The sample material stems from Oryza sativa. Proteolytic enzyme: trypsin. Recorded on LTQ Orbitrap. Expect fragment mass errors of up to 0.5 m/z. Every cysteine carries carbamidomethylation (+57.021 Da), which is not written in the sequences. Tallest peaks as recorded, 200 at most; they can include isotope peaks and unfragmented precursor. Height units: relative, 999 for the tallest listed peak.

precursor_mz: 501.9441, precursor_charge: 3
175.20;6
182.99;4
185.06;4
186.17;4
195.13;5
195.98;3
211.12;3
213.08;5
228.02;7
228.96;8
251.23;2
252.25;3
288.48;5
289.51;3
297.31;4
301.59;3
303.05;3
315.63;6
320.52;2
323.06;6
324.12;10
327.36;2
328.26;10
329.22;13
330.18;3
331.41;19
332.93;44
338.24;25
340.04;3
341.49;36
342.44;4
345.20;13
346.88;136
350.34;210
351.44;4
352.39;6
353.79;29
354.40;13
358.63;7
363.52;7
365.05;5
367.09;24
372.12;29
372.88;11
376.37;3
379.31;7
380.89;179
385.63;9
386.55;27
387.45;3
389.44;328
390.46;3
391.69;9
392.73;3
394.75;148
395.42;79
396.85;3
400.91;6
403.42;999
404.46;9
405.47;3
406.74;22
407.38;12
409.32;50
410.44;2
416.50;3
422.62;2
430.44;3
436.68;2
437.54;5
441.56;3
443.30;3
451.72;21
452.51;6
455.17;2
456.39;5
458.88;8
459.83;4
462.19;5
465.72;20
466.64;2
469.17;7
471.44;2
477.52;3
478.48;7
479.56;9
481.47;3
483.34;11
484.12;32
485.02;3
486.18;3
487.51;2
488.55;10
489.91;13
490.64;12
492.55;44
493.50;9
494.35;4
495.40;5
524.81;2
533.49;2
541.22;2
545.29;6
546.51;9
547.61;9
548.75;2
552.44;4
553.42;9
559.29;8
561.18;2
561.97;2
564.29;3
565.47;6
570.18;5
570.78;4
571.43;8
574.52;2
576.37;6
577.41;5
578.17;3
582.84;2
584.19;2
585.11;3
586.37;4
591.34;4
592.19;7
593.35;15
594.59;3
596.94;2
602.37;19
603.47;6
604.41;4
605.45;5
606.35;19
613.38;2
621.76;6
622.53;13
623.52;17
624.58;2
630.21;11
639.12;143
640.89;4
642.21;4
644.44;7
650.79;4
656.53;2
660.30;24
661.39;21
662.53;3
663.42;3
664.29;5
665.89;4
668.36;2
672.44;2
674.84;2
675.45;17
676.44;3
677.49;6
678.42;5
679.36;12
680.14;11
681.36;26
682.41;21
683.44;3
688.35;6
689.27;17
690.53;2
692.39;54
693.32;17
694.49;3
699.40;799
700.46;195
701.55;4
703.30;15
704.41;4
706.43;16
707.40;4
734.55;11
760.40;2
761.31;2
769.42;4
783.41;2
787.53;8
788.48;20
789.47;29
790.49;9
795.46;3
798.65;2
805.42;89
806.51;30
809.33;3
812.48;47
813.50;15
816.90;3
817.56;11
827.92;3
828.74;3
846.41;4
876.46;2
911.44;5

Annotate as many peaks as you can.
346.88: b6^2; 350.34: y6^2; 380.89: y10^3; 403.42: b7^2; 406.74: y7^2; 451.72: b8^2; 639.12: y11^2; 692.39: b6; 693.32: b6+i; 699.40: y6; 700.46: y6+i; 805.42: b7; 806.51: b7+i; 812.48: y7; 813.50: y7+i

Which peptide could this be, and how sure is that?
VKHNNVIPNGHFK
How sure: 99%